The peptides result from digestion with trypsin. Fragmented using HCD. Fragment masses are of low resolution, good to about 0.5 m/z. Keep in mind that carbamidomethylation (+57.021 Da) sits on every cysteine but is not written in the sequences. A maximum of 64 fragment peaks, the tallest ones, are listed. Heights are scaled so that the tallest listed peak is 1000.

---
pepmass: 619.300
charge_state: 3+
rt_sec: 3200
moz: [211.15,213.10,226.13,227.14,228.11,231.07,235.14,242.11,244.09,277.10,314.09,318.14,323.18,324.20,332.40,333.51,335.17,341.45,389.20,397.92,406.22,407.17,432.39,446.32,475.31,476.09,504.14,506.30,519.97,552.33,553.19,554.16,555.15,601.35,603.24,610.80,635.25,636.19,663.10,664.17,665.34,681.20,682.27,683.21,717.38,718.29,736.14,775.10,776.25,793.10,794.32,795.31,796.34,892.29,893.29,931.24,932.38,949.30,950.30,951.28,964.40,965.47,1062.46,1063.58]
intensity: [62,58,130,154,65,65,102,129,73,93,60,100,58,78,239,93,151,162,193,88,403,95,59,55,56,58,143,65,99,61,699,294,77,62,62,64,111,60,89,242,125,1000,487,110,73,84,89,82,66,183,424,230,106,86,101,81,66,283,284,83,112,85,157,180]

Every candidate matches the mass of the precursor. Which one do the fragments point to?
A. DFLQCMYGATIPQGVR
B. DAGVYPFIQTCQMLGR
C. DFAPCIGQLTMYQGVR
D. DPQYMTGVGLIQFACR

Which one? D, DPQYMTGVGLIQFACR.

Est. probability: 0.99
Labelled peaks:
ion	m/z
y2	335.17
y3	406.22
y4	553.19
y4++	277.10
y5	681.20
y6	794.32
y6++	397.92
y8	964.40
y9	1063.58
b2	213.10
b4	504.14
b5	635.25
b6	736.14
b7	793.10
b8	892.29
b9	949.30
b9++	475.31
b10	1062.46
y5-NH3	664.17
b3-H2O	323.18
b3-NH3	324.20
b6-H2O	718.29
y2-NH3 or b5++	318.14
y3 M+1	407.17
y4 M+1	554.16
b5 M+1	636.19
y5-NH3 M+1	665.34
y5 M+1	682.27
y6 M+1	795.31
y8 M+1	965.47